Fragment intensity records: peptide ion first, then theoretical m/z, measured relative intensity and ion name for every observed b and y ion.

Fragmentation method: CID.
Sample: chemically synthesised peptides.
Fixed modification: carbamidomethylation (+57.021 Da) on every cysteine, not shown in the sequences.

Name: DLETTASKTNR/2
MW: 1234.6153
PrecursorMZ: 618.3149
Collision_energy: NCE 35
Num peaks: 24
175.119 4 y_1
229.118 28 b_2
289.162 7 y_2
303.172 2 y_5(2+)
338.690 6 y_6(2+)
358.161 17 b_3
389.214 14 y_7(2+)
390.210 46 y_3
439.738 86 y_8(2+)
459.209 15 b_4
504.259 90 y_9(2+)
518.305 27 y_4
531.259 2 b_10(2+)
560.256 100 b_5
605.337 83 y_5
631.293 3 b_6
676.374 93 y_6
718.325 10 b_7
777.421 78 y_7
846.420 3 b_8
878.469 76 y_8
947.468 5 b_9
1007.512 27 y_9
1061.511 6 b_10

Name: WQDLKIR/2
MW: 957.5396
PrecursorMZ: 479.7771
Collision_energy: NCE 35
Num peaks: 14
175.119 8 y_1
288.203 15 y_2
315.145 19 b_2
322.708 1 y_5(2+)
386.737 9 y_6(2+)
392.721 4 b_6(2+)
416.298 10 y_3
430.172 9 b_3
529.382 19 y_4
543.256 4 b_4
644.409 100 y_5
671.351 2 b_5
772.468 13 y_6
784.435 13 b_6

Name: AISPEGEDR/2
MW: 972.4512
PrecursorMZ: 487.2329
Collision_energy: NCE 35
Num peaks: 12
175.119 2 y_1
185.128 25 b_2
272.160 33 b_3
290.146 2 y_2
351.656 34 y_6(2+)
395.172 100 y_7(2+)
451.714 2 y_8(2+)
476.210 3 y_4
605.253 1 y_5
684.320 2 b_7
702.305 65 y_6
789.337 90 y_7

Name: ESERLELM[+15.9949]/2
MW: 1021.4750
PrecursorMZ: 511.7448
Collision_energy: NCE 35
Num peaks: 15
166.053 67 y_1
279.137 87 y_2
346.124 5 b_3
372.680 4 b_6(2+)
403.707 4 y_6(2+)
408.180 15 y_3
429.222 15 b_7(2+)
447.223 11 y_7(2+)
502.226 78 b_4
521.264 7 y_4
615.310 29 b_5
677.365 4 y_5
744.352 67 b_6
806.408 5 y_6
857.436 100 b_7

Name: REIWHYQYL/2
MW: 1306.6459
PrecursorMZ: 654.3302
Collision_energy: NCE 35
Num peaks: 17
286.151 2 b_2
293.161 1 b_4(2+)
295.165 4 y_2
361.690 12 b_5(2+)
399.235 4 b_3
423.224 2 y_3
443.222 14 b_6(2+)
455.216 3 y_6(2+)
507.251 100 b_7(2+)
585.314 12 b_4
586.287 6 y_4
588.783 66 b_8(2+)
722.373 32 b_5
723.346 15 y_5
885.437 22 b_6
909.425 3 y_6
1013.495 8 b_7

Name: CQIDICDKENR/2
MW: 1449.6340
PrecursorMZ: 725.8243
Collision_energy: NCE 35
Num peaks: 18
289.162 80 y_2
402.181 25 b_3
418.204 20 y_3
467.724 20 y_7(2+)
517.208 45 b_4
525.238 5 y_8(2+)
546.299 90 y_4
581.747 25 b_9(2+)
630.292 25 b_5
645.809 5 y_10(2+)
661.326 30 y_5
821.357 85 y_6
905.349 35 b_7
934.441 75 y_7
1033.444 10 b_8
1049.468 100 y_8
1162.487 80 b_9
1276.530 5 b_10